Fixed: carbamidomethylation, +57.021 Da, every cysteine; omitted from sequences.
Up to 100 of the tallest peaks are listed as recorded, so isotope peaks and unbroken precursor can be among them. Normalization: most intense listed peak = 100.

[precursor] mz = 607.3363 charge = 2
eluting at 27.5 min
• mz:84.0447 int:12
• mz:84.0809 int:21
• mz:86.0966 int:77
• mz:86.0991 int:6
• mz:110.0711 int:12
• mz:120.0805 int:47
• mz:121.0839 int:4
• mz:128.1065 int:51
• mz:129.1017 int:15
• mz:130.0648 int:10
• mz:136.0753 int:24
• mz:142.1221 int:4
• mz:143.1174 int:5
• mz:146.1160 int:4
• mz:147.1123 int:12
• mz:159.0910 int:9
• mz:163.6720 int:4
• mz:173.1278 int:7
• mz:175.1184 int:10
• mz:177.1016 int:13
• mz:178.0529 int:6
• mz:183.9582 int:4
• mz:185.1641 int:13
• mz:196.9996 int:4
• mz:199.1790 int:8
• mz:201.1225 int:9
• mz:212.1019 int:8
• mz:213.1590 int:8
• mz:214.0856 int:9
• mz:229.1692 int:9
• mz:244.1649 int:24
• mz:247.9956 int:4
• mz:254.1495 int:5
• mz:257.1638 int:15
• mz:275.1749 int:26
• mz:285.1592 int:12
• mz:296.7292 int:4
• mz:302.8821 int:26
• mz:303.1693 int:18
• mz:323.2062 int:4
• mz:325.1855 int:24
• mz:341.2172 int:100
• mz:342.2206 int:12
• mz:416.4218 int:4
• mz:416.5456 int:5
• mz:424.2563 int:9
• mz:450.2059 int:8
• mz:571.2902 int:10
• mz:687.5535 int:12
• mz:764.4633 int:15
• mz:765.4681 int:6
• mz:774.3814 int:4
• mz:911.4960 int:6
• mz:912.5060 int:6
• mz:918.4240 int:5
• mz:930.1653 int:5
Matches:
1. [Acetyl]-LFM[Oxidation]PNLVPPK: medium, 80%
Fragment matches: 341.2172 y(3), 86.0966 Imm-L/I, 128.1065 a(1), 120.0805 Imm-F, 275.1749 a(2), 325.1855 internal PNL, 244.1649 y(2), 84.0809 Imm-K-NH3, 303.1693 b(2), 764.4633 y(7), 129.1017 y(1)-H2O, 185.1641 internal LV-CO, 147.1123 y(1), 285.1592 b(2)-H2O, 342.2206 y(3) M+1, 424.2563 internal PNLV, 450.2059 b(3), 212.1019 internal PN, 213.1590 internal LV, 765.4681 y(7) M+1, 911.4960 y(8), 912.5060 y(8) M+1, 774.3814 b(6), 121.0839 Imm-F M+1, 323.2062 y(3)-H2O

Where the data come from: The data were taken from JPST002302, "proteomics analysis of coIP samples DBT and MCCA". Sample: Mus musculus. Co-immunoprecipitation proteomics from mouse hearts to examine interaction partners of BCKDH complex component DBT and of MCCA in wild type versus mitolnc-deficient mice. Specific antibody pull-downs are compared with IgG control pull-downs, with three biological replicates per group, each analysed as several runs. Conditions of this sample: genotype: wild type; treatment: anti-MCCA antibody pull-down. Protein digestion was performed with trypsin. Spectra were acquired by HCD fragmentation; the instrument was Q Exactive.